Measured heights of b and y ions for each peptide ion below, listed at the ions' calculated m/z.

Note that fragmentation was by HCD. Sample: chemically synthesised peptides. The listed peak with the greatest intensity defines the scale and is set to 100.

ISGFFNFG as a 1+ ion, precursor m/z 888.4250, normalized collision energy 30
	201.12 ... 67 [b2]
	223.11 ... 77 [y2]
	258.14 ... 100 [b3]
	337.15 ... 65 [y3]
	405.21 ... 98 [b4]
	484.22 ... 50 [y4]
	552.28 ... 62 [b5]
	631.29 ... 45 [y5]
	666.32 ... 55 [b6]
	813.39 ... 35 [b7]

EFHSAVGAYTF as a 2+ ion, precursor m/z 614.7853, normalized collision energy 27
	166.09 ... 66 [y1]
	267.13 ... 90 [y2]
	277.12 ... 8 [b2]
	336.16 ... 2 [b6++]
	400.19 ... 6 [b8++]
	414.18 ... 11 [b3]
	430.20 ... 6 [y3]
	481.72 ... 5 [b9++]
	501.21 ... 7 [b4]
	532.25 ... 19 [b10++]
	558.26 ... 1 [y5]
	572.25 ... 17 [b5]
	671.31 ... 35 [b6]
	728.34 ... 21 [b7]
	799.37 ... 100 [b8]
	962.44 ... 70 [b9]
	1063.48 ... 15 [b10]

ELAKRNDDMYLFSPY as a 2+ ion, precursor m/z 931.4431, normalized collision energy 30
	182.08 ... 5 [y1]
	243.13 ... 3 [b2]
	279.13 ... 100 [y2]
	366.17 ... 26 [y3]
	513.23 ... 1 [y4]
	618.79 ... 7 [b10++]
	675.33 ... 9 [b11++]
	748.86 ... 5 [b12++]
	792.38 ... 9 [b13++]
	827.44 ... 4 [b7]
	840.91 ... 2 [b14++]
	942.46 ... 8 [b8]
	1073.50 ... 3 [b9]
	1236.57 ... 6 [b10]
	1349.65 ... 10 [b11]
	1496.72 ... 11 [b12]
	1583.75 ... 13 [b13]

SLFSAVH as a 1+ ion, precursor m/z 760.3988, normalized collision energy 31
	156.08 ... 100 [y1]
	201.12 ... 17 [b2]
	255.15 ... 52 [y2]
	326.18 ... 20 [y3]
	348.19 ... 11 [b3]
	413.21 ... 21 [y4]
	435.22 ... 9 [b4]
	506.26 ... 22 [b5]
	560.28 ... 13 [y5]
	605.33 ... 5 [b6]

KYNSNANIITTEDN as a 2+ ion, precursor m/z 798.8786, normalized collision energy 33
	133.06 ... 76 [y1]
	248.09 ... 100 [y2]
	292.17 ... 4 [b2]
	377.13 ... 30 [y3]
	396.69 ... 15 [b7++]
	406.21 ... 9 [b3]
	453.23 ... 18 [b8++]
	478.18 ... 25 [y4]
	493.24 ... 6 [b4]
	509.77 ... 2 [b9++]
	560.29 ... 10 [b10++]
	579.23 ... 25 [y5]
	607.28 ... 9 [b5]
	675.34 ... 3 [b12++]
	678.32 ... 20 [b6]
	692.31 ... 9 [y6]
	792.36 ... 59 [b7]
	905.45 ... 88 [b8]
	1018.53 ... 38 [b9]
	1119.58 ... 10 [b10]
	1220.63 ... 3 [b11]
	1349.67 ... 2 [b12]